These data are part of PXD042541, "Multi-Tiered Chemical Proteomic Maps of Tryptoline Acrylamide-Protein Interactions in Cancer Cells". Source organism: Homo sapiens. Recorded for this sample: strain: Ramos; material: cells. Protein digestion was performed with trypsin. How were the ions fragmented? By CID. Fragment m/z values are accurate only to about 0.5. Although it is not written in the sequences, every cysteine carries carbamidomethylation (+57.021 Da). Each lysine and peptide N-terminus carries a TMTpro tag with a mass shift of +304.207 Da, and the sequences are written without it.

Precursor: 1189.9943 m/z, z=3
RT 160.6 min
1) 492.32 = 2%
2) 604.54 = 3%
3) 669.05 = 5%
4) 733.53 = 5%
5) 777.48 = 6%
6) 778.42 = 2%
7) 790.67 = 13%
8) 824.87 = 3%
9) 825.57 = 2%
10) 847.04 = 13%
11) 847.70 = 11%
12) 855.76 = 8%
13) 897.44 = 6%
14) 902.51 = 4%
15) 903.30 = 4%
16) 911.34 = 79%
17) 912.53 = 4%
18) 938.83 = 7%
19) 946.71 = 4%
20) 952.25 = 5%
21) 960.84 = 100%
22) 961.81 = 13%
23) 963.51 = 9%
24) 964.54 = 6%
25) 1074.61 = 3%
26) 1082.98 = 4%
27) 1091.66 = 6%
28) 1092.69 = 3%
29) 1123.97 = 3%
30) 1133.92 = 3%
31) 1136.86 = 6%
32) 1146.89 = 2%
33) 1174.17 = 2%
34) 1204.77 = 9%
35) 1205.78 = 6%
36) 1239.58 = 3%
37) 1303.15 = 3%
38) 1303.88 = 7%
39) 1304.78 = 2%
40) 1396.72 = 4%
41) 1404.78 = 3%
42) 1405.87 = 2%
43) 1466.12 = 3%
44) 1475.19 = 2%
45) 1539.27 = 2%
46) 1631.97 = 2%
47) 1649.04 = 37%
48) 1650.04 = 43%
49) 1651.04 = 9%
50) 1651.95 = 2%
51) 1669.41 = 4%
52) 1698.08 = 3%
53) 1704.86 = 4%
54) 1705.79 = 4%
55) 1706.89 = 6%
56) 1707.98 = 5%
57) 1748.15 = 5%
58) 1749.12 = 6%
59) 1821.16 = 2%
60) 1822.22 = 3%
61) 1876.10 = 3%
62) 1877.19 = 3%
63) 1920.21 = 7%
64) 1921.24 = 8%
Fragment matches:
492.32 → y4+
777.48 → y7+
963.51 → y9+
1091.66 → y10+
1204.77 → y11+
1303.88 → y12+
1404.78 → y13+
1649.04 → y15+
1748.15 → y16+
1876.10 → y17+
938.83 → y17++
669.05 → b6++
733.53 → b7++
790.67 → b8++
847.04 → b9++
1821.16 → b10+
911.34 → b10++
1920.21 → b11+
960.84 → b11++
1082.98 → b13++
1239.58 → b16++
1631.97 → y15-NH3+
778.42 → y7+ isotope
964.54 → y9+ isotope
1092.69 → y10+ isotope
1205.78 → y11+ isotope
1304.78 → y12+ isotope
1405.87 → y13+ isotope
1650.04 → y15+ isotope
1749.12 → y16+ isotope
1822.22 → b10+ isotope
1877.19 → y17+ isotope
1921.24 → b11+ isotope
Likeliest peptide: ELVKEEENLQVPFTVLQGEGVEFLGR
Probability correct: 99%
Mods: only the fixed ones
Monoisotopic mass: 3566.9481 Da
Mass error: +3.6 ppm
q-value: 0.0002
Protein match: Phosphatidylinositol-3,5-bisphosphate 3-phosphatase MTMR4 (MTMR4, Q9NYA4)
Position in protein: 22-47
Species: Homo sapiens
Neutral mass: 3566.961 Da
Residues the ladder does not order: E1-E6, P12-F13, G18-E19, G20-E22, F23-R26